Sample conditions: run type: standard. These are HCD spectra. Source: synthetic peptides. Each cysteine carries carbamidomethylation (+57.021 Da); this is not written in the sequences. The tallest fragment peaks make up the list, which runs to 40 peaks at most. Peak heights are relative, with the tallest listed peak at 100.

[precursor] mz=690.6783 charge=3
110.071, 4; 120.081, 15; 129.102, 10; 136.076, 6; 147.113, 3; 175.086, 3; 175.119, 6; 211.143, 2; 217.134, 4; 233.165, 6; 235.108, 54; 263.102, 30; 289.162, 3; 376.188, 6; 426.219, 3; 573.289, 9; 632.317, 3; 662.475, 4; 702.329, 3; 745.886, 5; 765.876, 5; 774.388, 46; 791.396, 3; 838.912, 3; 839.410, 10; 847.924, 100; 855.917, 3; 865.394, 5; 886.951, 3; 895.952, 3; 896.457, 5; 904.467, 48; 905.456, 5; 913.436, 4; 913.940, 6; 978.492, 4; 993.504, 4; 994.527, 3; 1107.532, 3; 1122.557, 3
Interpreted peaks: y13^2+ 847.924 | a2 235.108 | y14^2+ 904.467 | y12^2+ 774.388 | b2 263.102 | imm F 120.081 | y13-17^2+ 839.410 | y4 573.289 | b3 376.188 | imm Y 136.076 | y1 175.119 | y6 865.394 | y14-17^2+ isotope 896.457 | y12-17^2+ 765.876 | y11^2+ 745.886 | y7 978.492 | imm H 110.071 | y14-17^2+ 895.952 | y3 426.219 | y8 1107.532 | y5 702.329 | y13-18^2+ 838.912 | y2 289.162 | y9^2+ 632.317
Proposed peptides:
1) DFLFGNIRELYEFHNR (99%)
Modified residues: none; Stretches of unproven order: D1-F2, N6-I7